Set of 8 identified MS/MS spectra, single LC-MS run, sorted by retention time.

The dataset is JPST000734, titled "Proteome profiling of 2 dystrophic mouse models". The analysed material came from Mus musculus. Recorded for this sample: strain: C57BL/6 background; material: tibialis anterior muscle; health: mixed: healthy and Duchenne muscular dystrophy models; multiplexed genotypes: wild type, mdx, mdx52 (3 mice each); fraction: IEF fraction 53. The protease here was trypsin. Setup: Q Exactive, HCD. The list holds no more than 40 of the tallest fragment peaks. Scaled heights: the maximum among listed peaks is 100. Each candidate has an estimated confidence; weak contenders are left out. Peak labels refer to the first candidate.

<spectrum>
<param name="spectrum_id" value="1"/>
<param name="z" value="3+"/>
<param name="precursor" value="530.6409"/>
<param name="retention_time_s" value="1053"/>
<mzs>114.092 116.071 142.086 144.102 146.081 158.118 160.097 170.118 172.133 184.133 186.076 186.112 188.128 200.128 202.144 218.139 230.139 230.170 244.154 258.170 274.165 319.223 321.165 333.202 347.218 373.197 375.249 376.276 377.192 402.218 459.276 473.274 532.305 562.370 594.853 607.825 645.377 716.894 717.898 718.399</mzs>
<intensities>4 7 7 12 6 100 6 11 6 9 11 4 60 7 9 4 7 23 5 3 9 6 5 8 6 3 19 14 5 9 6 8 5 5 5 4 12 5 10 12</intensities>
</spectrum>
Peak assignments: tag ion at 230.170, y1 at 376.276, y4 at 645.377, b2 at 402.218, b5^2 at 473.274, y7^2 at 594.853, b8^2 at 607.825
Hits: {"[TMT6plex]-GDK[TMT6plex]GEPGDK[TMT6plex]": 0.90}
Mods: a TMT 6/10/11-plex tag on the N-terminus, a TMT 6/10/11-plex tag on K3 and a TMT 6/10/11-plex tag on K9; From protein: Collagen alpha-2(I) chain (Col1a2, Q01149)

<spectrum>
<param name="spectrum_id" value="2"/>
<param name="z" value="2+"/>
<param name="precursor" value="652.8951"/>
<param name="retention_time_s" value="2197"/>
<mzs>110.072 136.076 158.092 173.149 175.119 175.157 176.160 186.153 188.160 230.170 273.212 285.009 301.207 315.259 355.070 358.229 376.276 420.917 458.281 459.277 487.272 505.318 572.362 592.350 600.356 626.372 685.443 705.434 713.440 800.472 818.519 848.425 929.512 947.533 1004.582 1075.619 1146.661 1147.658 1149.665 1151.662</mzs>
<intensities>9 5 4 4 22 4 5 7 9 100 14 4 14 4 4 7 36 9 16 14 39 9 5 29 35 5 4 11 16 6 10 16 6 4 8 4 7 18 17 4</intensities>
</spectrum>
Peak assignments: tag ion at 230.170, b3 at 487.272, y1 at 376.276, b4 at 600.356, y3 at 592.350, b5 at 713.440, a1 at 273.212, b1 at 301.207, a3 at 459.277, y4 at 705.434, y5 at 818.519, y2 at 505.318, y7 at 1004.582, b2 at 358.229, b7 at 929.512, b6 at 800.472, a4 at 572.362, a5 at 685.443
Hits: {"[TMT6plex]-AGELISEK[TMT6plex]": 0.99}
Mods: a TMT 6/10/11-plex tag on the N-terminus and a TMT 6/10/11-plex tag on K8; From protein: Nebulin-related-anchoring protein (Nrap, Q80XB4)

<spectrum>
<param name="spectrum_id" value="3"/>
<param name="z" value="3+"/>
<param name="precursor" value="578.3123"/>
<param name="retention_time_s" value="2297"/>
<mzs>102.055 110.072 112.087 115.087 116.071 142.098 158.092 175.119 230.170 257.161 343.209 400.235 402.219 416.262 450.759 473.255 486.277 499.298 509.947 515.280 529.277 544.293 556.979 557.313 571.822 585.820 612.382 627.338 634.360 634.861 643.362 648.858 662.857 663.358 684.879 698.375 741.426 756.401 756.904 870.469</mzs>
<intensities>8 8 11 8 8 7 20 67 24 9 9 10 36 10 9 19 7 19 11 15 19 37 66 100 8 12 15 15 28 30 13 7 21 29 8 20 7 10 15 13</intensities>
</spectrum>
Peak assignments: precursor-CH4SO^3+i at 557.313, y1 at 175.119, precursor-CH4SO^3 at 556.979, b4 at 544.293, b2 at 402.219, tag ion at 230.170, y1-NH3 at 158.092, b3 at 473.255, y5-CH4SO at 499.298, b8^2 at 529.277, y6-CH4SO at 612.382, b5 at 643.362, y8-CH4SO at 870.469, b9^2 at 585.820, R-NH3 immonium at 112.087, y4 at 416.262, b6^2 at 400.235, y2-NH3 at 257.161, E immonium at 102.055, y7-CH4SO at 741.426
Hits: {"[TMT6plex]-GDAAVREELM[Oxidation]AAVR": 0.99}
Mods: a TMT 6/10/11-plex tag on the N-terminus and oxidation on M10; From protein: 26S proteasome non-ATPase regulatory subunit 6 (Psmd6, Q99JI4)

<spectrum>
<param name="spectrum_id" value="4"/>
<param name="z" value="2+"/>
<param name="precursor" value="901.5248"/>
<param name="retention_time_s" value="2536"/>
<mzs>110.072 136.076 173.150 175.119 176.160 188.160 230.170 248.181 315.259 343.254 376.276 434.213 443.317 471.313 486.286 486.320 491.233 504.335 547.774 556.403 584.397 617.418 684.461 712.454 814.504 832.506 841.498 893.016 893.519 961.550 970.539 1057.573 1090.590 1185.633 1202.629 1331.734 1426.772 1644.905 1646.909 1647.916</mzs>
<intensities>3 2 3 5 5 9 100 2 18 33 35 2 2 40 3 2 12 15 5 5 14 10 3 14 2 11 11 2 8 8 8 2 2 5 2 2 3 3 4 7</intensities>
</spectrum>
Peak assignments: tag ion at 230.170, b2 at 471.313, y1 at 376.276, b1 at 343.254, a1 at 315.259, y2 at 504.335, b3 at 584.397, b4 at 712.454, y5 at 832.506, b5 at 841.498, y3 at 617.418, y6 at 961.550, b6 at 970.539, b8 at 1185.633, a3 at 556.403, a4 at 684.461, b10 at 1426.772, precursor-NH3^2 at 893.016, y7 at 1090.590, b7 at 1057.573, a2 at 443.317, y9 at 1331.734, y2-H2O at 486.320, y5-H2O at 814.504
Hits: {"[TMT6plex]-LQLQEESQLQK[TMT6plex]": 0.99}
Mods: a TMT 6/10/11-plex tag on the N-terminus and a TMT 6/10/11-plex tag on K11; From protein: Hydroxysteroid dehydrogenase-like protein 2 (Hsdl2, Q2TPA8)

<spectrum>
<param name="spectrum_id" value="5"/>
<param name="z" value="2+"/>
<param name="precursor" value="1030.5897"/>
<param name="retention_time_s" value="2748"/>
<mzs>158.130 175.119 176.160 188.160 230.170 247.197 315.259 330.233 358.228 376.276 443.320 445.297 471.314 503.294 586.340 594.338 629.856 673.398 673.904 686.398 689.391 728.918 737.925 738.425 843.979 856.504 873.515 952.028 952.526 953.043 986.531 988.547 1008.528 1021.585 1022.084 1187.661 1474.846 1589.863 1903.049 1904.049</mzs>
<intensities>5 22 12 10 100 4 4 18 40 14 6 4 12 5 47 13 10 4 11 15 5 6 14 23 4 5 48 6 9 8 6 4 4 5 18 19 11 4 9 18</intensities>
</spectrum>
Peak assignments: tag ion at 230.170, y8 at 873.515, b3 at 586.340, b1 at 358.228, y11^2+i at 738.425, y1 at 175.119, b6 at 1187.661, a1 at 330.233, precursor-NH3^2 at 1022.084, b8^2 at 686.398, y11^2 at 737.925, b2 at 471.314, y11 at 1474.846, b7^2 at 629.856, a2 at 443.320, y11-H2O^2 at 728.918, precursor-H2O^2 at 1021.585, y4 at 503.294, y6 at 689.391, y10^2 at 673.398, y9 at 988.547, y12 at 1589.863
Hits: {"[TMT6plex]-QLDEK[TMT6plex]DALVSQLSR": 0.99}
Mods: a TMT 6/10/11-plex tag on the N-terminus and a TMT 6/10/11-plex tag on K5; From protein: Myosin-8 (Myh8, P13542)

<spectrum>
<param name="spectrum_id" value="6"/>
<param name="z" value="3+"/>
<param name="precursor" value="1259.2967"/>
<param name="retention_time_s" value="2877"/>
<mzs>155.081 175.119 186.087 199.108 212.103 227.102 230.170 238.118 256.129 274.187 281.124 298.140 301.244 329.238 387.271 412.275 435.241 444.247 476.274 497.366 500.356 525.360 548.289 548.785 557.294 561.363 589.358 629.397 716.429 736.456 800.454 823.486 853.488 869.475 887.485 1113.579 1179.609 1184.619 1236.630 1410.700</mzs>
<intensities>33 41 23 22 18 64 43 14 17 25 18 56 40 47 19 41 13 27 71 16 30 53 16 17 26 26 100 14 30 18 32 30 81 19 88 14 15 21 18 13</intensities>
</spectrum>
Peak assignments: b3 at 589.358, b6 at 887.485, y7 at 853.488, b2 at 476.274, internal PE at 227.102, internal PEA at 298.140, b3-CH4SO at 525.360, b1 at 329.238, tag ion at 230.170, y1 at 175.119, b2-CH4SO at 412.275, a1 at 301.244, internal PG at 155.081, b5 at 800.454, b6-CH4SO at 823.486, y6 at 716.429, y4 at 500.356, a3 at 561.363, y2 at 274.187, internal GQ at 186.087, internal TP at 199.108, b9 at 1184.619, y3 at 387.271, b6-H2O at 869.475, y12 at 1236.630, internal PN at 212.103, b5-CH4SO at 736.456, internal TPG at 256.129, y11 at 1179.609, b8 at 1113.579, y5 at 629.397, internal TPG-H2O at 238.118, y14 at 1410.700
Hits: {"[TMT6plex]-VM[Oxidation]LPNSPEALGQATPGTSSGPGASSGPGGDHSELIVR": 0.90}
Mods: a TMT 6/10/11-plex tag on the N-terminus and oxidation on M2; From protein: Elongation factor 1-delta (Eef1d, Q91VK2)

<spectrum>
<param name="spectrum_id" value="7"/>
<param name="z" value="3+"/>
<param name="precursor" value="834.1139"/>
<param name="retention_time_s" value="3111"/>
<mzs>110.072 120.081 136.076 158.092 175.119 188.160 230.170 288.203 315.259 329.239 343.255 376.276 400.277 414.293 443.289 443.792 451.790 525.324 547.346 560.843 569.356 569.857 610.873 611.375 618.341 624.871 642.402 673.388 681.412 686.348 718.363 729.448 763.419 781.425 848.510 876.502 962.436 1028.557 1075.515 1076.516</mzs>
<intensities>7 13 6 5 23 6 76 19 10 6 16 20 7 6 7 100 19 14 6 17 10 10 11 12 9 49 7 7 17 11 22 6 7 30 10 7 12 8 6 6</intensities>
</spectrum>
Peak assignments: b4^2 at 443.792, tag ion at 230.170, b7^2 at 624.871, y1 at 175.119, y6-CH4SO at 718.363, b6^2 at 560.843, b8^2 at 681.412, b1 at 343.255, b5^2 at 525.324, F immonium at 120.081, y8-CH4SO at 962.436, a1 at 315.259, b9-NH3^2 at 729.448, Y immonium at 136.076, y9-CH4SO+i at 1076.516, y9-CH4SO at 1075.515, y1-NH3 at 158.092
Hits: {"[TMT6plex]-IK[TMT6plex]ADYAQLLEDM[Oxidation]QNAFR": 0.90}
Mods: a TMT 6/10/11-plex tag on the N-terminus, a TMT 6/10/11-plex tag on K2 and oxidation on M12; From protein: V-type proton ATPase catalytic subunit A (Atp6v1a, P50516)

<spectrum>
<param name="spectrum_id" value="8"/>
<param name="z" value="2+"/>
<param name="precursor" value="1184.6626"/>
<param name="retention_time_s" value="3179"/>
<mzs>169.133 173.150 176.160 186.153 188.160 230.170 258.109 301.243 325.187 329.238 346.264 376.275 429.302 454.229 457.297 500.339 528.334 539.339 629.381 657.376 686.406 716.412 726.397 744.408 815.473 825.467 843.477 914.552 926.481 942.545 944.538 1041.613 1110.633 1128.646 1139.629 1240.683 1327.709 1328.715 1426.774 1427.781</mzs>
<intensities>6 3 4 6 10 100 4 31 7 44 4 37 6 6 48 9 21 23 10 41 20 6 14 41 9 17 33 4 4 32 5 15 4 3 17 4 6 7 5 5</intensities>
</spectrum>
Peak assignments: tag ion at 230.170, b2 at 457.297, b1 at 329.238, b5 at 744.408, b4 at 657.376, y1 at 376.275, b6 at 843.477, b7 at 942.545, a1 at 301.243, y2 at 539.339, b3 at 528.334, y3 at 686.406, y7 at 1139.629, b6-H2O at 825.467, b8 at 1041.613, b5-H2O at 726.397, a4 at 629.381, a3 at 500.339, internal PVQ at 325.187, y9+i at 1328.715, y9 at 1327.709, a5 at 716.412, a2 at 429.302, internal PVQE at 454.229, y10+i at 1427.781, y10 at 1426.774, b9-H2O at 1110.633, y8 at 1240.683, internal QE at 258.109, y5-NH3 at 926.481, a7 at 914.552, b9 at 1128.646
Hits: {"[TMT6plex]-VQAESVVVSTPVQEFYK[TMT6plex]": 0.99}
Mods: a TMT 6/10/11-plex tag on the N-terminus and a TMT 6/10/11-plex tag on K17; From protein: Obscurin (Obscn, A2AAJ9)